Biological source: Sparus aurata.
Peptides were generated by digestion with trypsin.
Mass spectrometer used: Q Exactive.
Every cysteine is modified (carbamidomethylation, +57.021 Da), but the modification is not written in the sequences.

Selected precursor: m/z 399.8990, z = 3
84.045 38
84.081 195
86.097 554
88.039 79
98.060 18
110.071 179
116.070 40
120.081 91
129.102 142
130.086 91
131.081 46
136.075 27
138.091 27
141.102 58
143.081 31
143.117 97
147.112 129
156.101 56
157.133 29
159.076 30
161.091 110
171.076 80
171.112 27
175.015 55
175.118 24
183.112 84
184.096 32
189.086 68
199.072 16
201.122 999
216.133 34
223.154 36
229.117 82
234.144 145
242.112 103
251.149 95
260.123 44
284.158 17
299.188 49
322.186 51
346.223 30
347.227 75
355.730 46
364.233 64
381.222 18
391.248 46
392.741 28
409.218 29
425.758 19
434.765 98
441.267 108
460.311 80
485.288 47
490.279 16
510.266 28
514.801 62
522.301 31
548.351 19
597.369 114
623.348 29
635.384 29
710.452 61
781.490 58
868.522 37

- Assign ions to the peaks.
  imm(K-NH3) (84.081), imm(L/I) (86.097), a1 (88.039), imm(H) (110.071), y1-H2O (129.102), y1-NH3 (130.086), int SA-CO (131.081), y1 (147.112), int SA (159.076), int TS-CO (161.091), int TS-H2O (171.076), int TS (189.086), a2 (201.122), y2-H2O (216.133), int LH-CO (223.154), b2 (229.117), y2 (234.144), int TSA-H2O (242.112), int LH (251.149), int TSA (260.123), y5²⁺ (299.188), int ALH (322.186), y3 (347.227), y6²⁺ (355.730), int LHL (364.233), y7²⁺ (391.248), int SALH (409.218), y8-H2O²⁺ (425.758), y8²⁺ (434.765), y4 (460.311), y9²⁺ (485.288), y5 (597.369), y6 (710.452), y7 (781.490), y8 (868.522)

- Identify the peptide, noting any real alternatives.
    DLTSALHLLSK (confidence 99%)

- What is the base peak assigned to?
  Peak m/z 201.122 -> a2: the first 2 residues (DL), charge 1+, minus CO.

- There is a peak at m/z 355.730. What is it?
  Ion: y6²⁺. m/z: 355.730. Corresponds to the last 6 residues (LHLLSK), charge 2+.

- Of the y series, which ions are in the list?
  y1, y2, y3, y4, y5, y6, y7, y8 and y9.

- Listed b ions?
  b2.